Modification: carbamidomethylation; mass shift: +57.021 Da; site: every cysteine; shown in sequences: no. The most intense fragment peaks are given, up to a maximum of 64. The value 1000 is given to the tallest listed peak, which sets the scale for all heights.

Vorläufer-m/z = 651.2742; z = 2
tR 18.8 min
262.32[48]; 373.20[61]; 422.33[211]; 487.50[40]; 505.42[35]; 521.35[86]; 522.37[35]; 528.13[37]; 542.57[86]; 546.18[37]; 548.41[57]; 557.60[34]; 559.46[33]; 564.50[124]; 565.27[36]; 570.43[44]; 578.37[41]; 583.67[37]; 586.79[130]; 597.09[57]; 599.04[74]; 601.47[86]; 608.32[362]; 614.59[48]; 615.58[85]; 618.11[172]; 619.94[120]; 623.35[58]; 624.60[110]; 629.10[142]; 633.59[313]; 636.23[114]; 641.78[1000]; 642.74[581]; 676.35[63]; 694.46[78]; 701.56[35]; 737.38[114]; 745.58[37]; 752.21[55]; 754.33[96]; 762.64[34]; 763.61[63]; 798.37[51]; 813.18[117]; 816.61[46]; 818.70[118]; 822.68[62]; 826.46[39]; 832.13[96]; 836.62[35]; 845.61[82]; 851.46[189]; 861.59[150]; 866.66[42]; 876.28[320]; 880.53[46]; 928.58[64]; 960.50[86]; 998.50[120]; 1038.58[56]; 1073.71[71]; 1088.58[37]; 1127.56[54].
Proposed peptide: SSEFNESVCSR, 0.99
Modifications: only the fixed ones; Precursor error: -1.2 ppm; Bond coverage: 8 of 10; Residues the ladder does not order: S10-R11
Annotated peaks: 262.32 = y2, 422.33 = y3, 521.35 = y4, 608.32 = y5, 737.38 = y6, 851.46 = y7, 998.50 = y8, 564.50 = y9++, 565.27 = b5, 694.46 = b6, 880.53 = b8, 676.35 = b6-H2O, 641.78 = prec-H2O++, 522.37 = y4 13C

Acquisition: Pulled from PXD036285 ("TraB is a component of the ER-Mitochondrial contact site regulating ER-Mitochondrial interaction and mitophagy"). Species: Arabidopsis thaliana. Tandem affinity purification of a tagged ER protein (VAP27-1) from Arabidopsis cell suspension cultures to find interacting proteins, including the mitochondrial TraB family protein. Sample conditions: material: cell suspension culture; strain: PSB-D. Proteolytic enzyme: trypsin. Instrument for these spectra: LTQ Orbitrap Velos. Fragment tolerance: 0.5 m/z.